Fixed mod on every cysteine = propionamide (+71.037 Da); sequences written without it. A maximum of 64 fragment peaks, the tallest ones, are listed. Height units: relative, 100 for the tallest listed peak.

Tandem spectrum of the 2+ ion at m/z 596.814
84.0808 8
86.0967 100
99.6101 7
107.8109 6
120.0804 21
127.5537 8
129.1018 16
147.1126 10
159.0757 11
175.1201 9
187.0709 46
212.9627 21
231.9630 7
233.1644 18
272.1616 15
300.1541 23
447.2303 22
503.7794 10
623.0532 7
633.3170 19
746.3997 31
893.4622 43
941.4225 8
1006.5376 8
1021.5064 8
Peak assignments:
m/z 86.10: imm. L/I
m/z 187.07: b2
m/z 893.46: y7
m/z 746.40: y6
m/z 300.15: b3
m/z 447.23: b4
m/z 120.08: imm. F
m/z 633.32: y5
m/z 129.10: y1-H2O
m/z 272.16: a3
m/z 159.08: a2
m/z 503.78: y8^2+
m/z 147.11: y1
m/z 1006.54: y8
m/z 84.08: imm. K-NH3
Peptide: GEIFLDENKK (confidence 99%)
Chemical formula: C53H85N13O18; Intensity explained: 79%; Source protein: Peroxiredoxin-like 2A (PRXL2A, Q3ZBK2); Species: Bos taurus; Residues the ladder does not order: G1-E2, D6-K9

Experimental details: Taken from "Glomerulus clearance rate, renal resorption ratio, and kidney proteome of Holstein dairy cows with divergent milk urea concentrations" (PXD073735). The origin of the sample is Bos taurus. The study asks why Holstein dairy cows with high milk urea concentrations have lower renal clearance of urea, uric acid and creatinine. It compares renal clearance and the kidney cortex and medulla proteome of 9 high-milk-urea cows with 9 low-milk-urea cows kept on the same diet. Digestion enzyme: trypsin. The experiment used Q Exactive HF as its mass spectrometer.